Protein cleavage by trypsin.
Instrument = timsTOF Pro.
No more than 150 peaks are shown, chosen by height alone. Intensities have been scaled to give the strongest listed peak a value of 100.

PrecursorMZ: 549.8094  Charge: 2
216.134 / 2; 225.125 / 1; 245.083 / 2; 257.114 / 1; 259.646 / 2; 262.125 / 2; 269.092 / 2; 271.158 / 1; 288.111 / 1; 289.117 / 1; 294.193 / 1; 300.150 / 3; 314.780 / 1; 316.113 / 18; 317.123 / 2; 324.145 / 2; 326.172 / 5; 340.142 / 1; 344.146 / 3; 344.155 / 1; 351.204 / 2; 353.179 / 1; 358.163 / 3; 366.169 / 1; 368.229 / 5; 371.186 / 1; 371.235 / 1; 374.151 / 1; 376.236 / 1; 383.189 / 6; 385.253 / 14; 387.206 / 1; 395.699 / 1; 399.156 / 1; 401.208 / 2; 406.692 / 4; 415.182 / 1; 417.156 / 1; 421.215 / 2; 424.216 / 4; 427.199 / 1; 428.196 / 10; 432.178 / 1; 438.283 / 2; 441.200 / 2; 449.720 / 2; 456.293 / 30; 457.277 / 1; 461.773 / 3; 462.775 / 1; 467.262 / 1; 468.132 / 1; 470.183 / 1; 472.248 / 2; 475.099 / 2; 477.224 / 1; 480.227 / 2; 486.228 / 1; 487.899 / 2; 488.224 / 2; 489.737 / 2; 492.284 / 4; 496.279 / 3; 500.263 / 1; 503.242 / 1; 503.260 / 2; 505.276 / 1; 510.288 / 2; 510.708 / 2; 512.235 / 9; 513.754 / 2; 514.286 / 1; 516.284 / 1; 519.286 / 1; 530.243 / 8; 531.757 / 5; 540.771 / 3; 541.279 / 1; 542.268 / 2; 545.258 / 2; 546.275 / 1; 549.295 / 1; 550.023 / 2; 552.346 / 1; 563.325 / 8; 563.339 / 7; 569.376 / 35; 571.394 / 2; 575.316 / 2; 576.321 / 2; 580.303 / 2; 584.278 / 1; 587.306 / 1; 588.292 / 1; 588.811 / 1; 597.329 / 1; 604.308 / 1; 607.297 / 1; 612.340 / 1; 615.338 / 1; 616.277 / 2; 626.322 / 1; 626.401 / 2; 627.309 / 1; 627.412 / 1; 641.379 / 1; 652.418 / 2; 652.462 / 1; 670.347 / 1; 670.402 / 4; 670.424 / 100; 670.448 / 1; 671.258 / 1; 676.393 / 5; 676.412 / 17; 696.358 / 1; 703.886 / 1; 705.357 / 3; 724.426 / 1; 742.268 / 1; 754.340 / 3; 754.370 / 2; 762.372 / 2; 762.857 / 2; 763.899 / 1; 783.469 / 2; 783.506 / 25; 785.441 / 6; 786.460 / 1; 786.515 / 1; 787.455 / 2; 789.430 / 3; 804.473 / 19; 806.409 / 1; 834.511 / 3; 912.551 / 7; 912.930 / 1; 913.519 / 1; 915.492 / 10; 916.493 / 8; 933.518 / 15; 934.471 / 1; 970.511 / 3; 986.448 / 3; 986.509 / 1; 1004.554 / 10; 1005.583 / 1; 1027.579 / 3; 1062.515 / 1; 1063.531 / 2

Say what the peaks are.
mz,ion
385.253,y3
456.293,y4
569.376,y5
670.424,y6
783.506,y7
912.551,y8
1027.579,y9
514.286,y9++
316.113,b3
530.243,b5
368.229,y3-NH3
438.283,y4-H2O
552.346,y5-NH3
652.418,y6-H2O
512.235,b5-H2O
696.358,b7-H2O
358.163,int(DEI)

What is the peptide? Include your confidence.
ADEITLAPIR (confidence 0.99)

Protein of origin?
Cell envelope integrity protein EipA (eipA, A0A0H3C6G3), residues 204 to 213.

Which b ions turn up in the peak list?
b3 and b5.

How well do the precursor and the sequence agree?
We calculate m/z 549.8113, so the error is -3.5 ppm.

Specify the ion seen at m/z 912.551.
The peak at m/z 912.551 is assigned to y8, which represents the last 8 residues (EITLAPIR), charge 1+.